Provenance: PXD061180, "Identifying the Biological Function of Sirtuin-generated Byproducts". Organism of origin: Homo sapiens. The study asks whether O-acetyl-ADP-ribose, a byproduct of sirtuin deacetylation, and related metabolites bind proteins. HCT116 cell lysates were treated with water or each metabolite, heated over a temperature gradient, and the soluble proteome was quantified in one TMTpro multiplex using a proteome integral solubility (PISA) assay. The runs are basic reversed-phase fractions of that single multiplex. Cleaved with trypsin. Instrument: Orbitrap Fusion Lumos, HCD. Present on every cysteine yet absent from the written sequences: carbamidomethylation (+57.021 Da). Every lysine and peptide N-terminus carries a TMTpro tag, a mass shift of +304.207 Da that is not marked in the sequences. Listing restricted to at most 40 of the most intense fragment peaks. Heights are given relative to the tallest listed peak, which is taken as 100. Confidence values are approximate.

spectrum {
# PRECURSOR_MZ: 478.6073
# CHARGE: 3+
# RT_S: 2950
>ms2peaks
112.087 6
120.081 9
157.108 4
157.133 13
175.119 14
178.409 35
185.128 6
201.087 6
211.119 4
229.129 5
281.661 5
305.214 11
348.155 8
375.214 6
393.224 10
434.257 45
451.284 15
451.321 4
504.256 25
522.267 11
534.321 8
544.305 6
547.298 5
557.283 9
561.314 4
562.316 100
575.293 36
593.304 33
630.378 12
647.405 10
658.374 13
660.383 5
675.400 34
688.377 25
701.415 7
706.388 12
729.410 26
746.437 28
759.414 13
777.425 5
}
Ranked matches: unidentified
Measured neutral mass: 1432.800 Da